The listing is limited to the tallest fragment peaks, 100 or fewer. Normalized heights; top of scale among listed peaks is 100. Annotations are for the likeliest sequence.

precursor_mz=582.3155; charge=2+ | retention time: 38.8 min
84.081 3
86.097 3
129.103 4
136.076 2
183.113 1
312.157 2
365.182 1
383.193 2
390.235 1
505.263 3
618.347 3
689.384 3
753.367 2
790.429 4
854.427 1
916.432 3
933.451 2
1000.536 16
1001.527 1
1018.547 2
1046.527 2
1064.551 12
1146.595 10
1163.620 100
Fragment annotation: 933.451 -> b7+ | 1046.527 -> b8+ +I | 753.367 -> b6-NH3+ | 916.432 -> b7-NH3+ | 1018.547 -> a8+ | 1163.620 -> parent+ | 86.097 -> immonium L/I | 136.076 -> immonium Y
Peptide: REQERAYIV
Estimated confidence: very likely, 90%
Modified residues: none | Chemical formula: C50H82N16O16 | Theoretical neutral mass: 1162.6095 Da | Matched intensity: 63% | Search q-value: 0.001 | Protein's organism: Homo sapiens | Measured neutral mass: 1162.616 Da | Order not fixed by the main ion series: R1-Y7

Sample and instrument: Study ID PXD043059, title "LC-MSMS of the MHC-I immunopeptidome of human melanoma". The sample was sourced from Homo sapiens. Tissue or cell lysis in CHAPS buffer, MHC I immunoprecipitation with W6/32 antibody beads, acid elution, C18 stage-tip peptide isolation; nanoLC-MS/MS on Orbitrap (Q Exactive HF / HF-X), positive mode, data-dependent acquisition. Recorded for this sample: extract: MHC class I immunoprecipitated peptides. A protease was not used on the sample before the peptides were measured.